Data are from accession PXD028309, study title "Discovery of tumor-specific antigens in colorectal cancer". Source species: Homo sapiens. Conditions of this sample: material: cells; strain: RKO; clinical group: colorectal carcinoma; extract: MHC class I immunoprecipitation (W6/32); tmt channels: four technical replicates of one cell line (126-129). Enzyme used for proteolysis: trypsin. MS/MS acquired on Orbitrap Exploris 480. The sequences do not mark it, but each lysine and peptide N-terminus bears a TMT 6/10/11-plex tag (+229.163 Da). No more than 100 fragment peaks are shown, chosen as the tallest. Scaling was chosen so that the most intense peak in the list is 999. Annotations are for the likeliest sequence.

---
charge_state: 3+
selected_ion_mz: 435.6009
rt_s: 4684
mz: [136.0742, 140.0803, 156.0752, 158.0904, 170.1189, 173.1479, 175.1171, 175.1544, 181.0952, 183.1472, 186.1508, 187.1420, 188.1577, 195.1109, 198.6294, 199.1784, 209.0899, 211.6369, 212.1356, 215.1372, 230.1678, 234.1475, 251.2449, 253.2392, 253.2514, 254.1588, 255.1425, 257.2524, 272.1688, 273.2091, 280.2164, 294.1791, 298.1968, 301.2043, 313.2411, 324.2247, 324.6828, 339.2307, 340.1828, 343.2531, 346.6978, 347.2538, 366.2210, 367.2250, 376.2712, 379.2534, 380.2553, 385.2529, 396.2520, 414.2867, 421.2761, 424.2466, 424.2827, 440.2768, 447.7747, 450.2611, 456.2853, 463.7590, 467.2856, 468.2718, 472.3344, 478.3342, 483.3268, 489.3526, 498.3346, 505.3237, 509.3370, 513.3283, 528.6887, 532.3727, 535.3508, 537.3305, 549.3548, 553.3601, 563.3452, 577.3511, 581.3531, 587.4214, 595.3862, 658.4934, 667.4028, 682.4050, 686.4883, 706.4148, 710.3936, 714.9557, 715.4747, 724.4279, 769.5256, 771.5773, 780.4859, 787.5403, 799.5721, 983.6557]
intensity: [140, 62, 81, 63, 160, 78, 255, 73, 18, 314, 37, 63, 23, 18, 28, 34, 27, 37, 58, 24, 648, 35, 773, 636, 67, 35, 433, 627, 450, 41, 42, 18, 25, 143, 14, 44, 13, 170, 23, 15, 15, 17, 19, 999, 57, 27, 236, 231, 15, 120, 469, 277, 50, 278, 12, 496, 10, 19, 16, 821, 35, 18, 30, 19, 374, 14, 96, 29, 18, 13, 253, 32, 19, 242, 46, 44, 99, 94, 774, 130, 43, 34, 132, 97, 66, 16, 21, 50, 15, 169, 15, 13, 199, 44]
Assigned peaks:
175.1171,y(1)+
272.1688,y(2)+
385.2529,y(3)+
498.3346,y(4)+
595.3862,y(5)+
298.1968,y(5)++
724.4279,y(6)+
367.2250,b(1)+
468.2718,b(2)+
581.3531,b(3)+
710.3936,b(4)+
158.0904,y(1)-NH3+
254.1588,y(2)-H2O+
255.1425,y(2)-NH3+
706.4148,y(6)-H2O+
450.2611,b(2)-H2O+
563.3452,b(3)-H2O+
346.6978,b(4)-H2O++
339.2307,a(1)+
440.2768,a(2)+
553.3601,a(3)+
682.4050,a(4)+
187.1420,internal-TL-CO
215.1372,internal-TL
324.2247,internal-PLI
340.1828,internal-LEP
421.2761,internal-PLIP
230.1678,intact tag
Peptide candidates:
- HTLEPLIPR: 99%
Chemical formula: C57[13C]4H102N15[15N]O15; Matched intensity: 55%; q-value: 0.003; Precursor neutral mass: 1303.781 Da; Termini: one end was not made by the enzyme; Stretches of unproven order: none